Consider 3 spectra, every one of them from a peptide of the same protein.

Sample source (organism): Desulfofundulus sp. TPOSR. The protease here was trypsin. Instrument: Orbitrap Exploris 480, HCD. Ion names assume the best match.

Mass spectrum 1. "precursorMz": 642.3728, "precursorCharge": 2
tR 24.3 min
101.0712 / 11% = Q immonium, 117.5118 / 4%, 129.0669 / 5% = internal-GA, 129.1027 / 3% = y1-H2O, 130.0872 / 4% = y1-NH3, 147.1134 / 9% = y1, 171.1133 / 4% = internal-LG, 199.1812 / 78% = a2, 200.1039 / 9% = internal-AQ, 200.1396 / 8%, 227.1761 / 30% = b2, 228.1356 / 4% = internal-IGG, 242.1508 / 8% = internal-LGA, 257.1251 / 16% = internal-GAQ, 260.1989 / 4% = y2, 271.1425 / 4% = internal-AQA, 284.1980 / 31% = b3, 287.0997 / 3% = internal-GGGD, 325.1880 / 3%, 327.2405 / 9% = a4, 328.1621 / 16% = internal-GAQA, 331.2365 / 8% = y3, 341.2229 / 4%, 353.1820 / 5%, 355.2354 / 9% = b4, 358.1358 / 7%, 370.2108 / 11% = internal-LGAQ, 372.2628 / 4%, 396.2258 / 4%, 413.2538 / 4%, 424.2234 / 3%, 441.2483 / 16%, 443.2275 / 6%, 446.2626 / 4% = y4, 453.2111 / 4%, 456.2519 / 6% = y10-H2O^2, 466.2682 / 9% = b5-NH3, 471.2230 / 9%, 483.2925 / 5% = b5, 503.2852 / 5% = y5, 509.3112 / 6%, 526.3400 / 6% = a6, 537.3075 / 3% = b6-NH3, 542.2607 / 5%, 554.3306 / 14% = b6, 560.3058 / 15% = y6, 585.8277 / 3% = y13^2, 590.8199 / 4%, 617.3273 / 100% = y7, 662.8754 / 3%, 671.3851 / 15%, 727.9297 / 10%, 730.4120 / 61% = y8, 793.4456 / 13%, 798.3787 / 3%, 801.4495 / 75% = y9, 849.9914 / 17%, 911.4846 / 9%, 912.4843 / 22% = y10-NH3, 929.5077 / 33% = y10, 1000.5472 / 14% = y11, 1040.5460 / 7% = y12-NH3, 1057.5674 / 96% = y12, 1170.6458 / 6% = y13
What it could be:
* LLGAQAIGGGDAIK | 99%

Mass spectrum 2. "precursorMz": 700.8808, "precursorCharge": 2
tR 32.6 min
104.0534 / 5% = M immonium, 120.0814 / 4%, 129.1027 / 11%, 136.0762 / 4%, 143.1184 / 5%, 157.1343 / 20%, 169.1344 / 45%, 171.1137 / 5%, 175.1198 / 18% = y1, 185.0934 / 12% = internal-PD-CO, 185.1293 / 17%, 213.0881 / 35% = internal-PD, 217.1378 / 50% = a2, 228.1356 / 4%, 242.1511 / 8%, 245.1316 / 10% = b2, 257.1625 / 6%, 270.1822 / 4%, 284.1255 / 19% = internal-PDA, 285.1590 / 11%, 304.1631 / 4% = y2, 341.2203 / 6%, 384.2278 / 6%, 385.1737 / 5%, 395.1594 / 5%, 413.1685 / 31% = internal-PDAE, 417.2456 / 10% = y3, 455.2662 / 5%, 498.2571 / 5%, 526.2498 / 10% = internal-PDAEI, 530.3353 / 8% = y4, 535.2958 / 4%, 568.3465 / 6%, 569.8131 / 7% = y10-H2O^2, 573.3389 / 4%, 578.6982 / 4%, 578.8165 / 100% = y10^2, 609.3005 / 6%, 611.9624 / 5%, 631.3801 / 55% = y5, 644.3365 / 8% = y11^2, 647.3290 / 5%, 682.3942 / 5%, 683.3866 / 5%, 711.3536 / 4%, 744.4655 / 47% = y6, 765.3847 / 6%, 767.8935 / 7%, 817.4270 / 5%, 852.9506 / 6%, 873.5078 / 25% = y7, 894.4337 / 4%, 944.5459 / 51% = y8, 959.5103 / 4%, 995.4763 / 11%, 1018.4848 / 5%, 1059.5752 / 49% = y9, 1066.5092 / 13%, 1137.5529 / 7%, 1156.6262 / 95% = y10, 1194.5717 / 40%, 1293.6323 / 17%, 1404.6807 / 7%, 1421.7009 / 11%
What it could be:
* LMPDAEITIIER | 99%
Probably co-isolated: LAGGVAVIQVGAATETEMKEK (3+), giving 185.1293 b2, 242.1511 b3, 535.2958 y4, 568.3465 b7, 765.3847 y6, 894.4337 y7, 995.4763 y8, 1066.5092 y9, 1137.5529 y10, 1194.5717 y11, 1421.7009 y13

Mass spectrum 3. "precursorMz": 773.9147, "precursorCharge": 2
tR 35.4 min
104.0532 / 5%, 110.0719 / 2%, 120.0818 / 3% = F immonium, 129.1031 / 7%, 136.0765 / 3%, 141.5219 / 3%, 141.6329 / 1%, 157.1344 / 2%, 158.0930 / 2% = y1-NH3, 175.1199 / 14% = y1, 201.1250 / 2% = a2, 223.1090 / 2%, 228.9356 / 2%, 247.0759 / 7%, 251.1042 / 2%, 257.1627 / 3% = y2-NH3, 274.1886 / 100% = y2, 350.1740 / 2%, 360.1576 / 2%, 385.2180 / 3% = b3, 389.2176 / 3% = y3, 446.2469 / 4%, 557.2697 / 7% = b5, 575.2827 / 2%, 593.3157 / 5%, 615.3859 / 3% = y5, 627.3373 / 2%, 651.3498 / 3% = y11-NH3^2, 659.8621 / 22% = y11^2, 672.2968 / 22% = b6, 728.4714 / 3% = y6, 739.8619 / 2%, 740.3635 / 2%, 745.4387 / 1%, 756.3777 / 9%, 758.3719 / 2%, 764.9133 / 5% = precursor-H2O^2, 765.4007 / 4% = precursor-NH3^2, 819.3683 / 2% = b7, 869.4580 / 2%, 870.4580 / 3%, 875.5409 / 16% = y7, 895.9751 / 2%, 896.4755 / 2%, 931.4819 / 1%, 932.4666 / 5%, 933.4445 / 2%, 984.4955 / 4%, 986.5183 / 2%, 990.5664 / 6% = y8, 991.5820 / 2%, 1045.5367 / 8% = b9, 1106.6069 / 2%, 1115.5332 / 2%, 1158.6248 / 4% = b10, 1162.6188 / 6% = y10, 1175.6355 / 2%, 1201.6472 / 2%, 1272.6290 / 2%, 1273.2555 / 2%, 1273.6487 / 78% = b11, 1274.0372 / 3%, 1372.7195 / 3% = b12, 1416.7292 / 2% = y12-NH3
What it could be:
* LDRGDDFILLDVR | 90%

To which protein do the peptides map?
NADPH-dependent 2,4-dienoyl-CoA reductase, sulfur reductase (SAMN02745219_01747, A0A1M6GIJ0, Desulfofundulus thermosubterraneus).

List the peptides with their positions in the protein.
LMPDAEITIIER (23-34), LLGAQAIGGGDAIK (395-408), LDRGDDFILLDVR (471-483).

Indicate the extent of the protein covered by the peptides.
39 of its 559 residues (7%).